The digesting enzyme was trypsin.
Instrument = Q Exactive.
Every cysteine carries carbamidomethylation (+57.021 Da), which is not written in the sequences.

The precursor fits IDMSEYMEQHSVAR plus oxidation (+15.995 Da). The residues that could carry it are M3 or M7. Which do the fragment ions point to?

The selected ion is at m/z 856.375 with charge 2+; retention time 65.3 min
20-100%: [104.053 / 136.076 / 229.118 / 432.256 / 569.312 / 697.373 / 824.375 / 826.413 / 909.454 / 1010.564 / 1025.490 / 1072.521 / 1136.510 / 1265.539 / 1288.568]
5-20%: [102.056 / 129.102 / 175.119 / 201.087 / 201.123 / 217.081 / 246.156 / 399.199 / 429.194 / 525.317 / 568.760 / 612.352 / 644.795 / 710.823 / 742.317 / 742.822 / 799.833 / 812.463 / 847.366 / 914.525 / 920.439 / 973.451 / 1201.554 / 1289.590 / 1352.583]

Localization to M7 is in line with y9 at 1136.510, y10 at 1265.539 and y11 at 1352.583; localization to M3 is not. The site turns out to be M7: IDMSEYM(ox)EQHSVAR.

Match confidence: confident, 99%
Fragment ions: [(175.119, "y1"), (246.156, "y2"), (432.256, "y4"), (569.312, "y5"), (697.373, "y6"), (826.413, "y7"), (973.451, "y8"), (1136.510, "y9"), (568.760, "y9^2"), (1265.539, "y10"), (1352.583, "y11"), (742.317, "y12^2"), (799.833, "y13^2"), (229.118, "b2"), (909.454, "y8-CH4SO"), (1072.521, "y9-CH4SO"), (1201.554, "y10-CH4SO"), (201.123, "a2"), (824.375, "p-CH4SO^2"), (847.366, "p-H2O^2"), (217.081, "internal SE"), (102.056, "imm. E"), (104.053, "imm. M"), (136.076, "imm. Y"), (742.822, "y12^2 isotope")]